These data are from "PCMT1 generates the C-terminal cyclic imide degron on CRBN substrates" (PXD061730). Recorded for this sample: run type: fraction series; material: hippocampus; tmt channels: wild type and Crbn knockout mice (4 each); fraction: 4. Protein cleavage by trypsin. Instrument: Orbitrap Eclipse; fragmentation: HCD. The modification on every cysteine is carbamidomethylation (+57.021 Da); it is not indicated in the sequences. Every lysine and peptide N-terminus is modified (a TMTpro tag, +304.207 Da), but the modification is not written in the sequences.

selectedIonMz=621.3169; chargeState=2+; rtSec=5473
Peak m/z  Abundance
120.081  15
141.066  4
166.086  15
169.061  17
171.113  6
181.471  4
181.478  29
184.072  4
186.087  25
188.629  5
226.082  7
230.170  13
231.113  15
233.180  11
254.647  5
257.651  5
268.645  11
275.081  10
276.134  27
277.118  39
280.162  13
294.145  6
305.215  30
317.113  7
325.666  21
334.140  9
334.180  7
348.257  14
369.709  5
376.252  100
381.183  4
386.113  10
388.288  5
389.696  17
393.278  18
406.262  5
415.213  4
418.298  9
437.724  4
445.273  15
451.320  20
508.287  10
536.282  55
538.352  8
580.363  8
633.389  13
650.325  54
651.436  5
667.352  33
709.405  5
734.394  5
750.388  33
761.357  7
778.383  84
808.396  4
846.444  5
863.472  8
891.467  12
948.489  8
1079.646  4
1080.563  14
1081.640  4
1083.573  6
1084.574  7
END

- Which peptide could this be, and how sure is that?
  ACNQLGQF
P(correct): 0.99
Alternative assignments: nothing close

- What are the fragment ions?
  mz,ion
376.252,b1
778.383,b4
536.282,b2
650.325,b3
277.118,y2-NH3
750.388,a4
305.215,intact tag
276.134,y2-H2O
186.087,int GQ
120.081,immonium F
166.086,y1
348.257,a1
891.467,b5
508.287,a2
275.081,int CN
334.140,y3-NH3
948.489,b6
863.472,a5
761.357,b4-NH3
294.145,y2
171.113,int LG

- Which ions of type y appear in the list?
  y1 and y2.

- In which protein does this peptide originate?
  AP-2 complex subunit alpha-1 (AP2A1, O95782, Homo sapiens), residues 330 to 337 (other genes whose proteins hold it: 3).

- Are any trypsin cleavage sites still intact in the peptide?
  No, none.

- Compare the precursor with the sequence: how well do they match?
  Theory gives m/z 621.3170; the error is then -0.2 ppm.